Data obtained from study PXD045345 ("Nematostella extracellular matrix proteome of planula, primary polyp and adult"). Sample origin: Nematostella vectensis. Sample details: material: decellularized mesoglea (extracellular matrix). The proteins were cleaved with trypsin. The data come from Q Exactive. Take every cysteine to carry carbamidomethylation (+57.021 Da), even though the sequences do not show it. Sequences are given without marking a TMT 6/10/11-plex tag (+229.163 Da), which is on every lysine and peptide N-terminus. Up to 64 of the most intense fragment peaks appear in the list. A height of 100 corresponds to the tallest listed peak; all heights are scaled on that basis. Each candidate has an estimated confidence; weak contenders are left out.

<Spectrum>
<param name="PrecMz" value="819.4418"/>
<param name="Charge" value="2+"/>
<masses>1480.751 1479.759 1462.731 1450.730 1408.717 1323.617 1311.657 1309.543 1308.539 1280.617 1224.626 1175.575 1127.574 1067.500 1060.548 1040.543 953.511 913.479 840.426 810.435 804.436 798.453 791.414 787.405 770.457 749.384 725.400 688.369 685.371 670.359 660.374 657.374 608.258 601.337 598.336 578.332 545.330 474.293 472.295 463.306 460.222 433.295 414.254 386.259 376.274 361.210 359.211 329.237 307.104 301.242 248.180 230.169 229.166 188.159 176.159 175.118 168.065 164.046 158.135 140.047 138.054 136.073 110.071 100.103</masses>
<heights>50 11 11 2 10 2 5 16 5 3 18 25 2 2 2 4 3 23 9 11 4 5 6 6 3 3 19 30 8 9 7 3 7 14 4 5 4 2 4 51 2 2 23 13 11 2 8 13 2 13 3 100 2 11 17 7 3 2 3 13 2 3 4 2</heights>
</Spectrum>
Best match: PSPSSIDFDSK - 99%
Modifications: only the fixed ones; Calculated monoisotopic mass: 1636.8714 Da; Mass error: -1.4 ppm; Bonds covered: 10 of 10; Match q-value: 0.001; Protein: Prolyl 4-hydroxylase alpha subunit Fe(2+) 2OG dioxygenase domain-containing protein (NEMVEDRAFT_v1g240746, A7RUA0); Observed mass: 1636.869 Da
Fragment assignments:
- intact tag, 230.169
- y1, 376.274
- a2, 386.259
- b2, 414.254
- y2, 463.306
- y3, 578.332
- b4, 598.336
- a5, 657.374
- b5, 685.371
- y4, 725.400
- a6, 770.457
- b6, 798.453
- prec-H2O++, 810.435
- y5, 840.426
- b7, 913.479
- y6, 953.511
- y7, 1040.543
- b8, 1060.548
- y8, 1127.574
- b9, 1175.575
- y9, 1224.626
- y10, 1311.657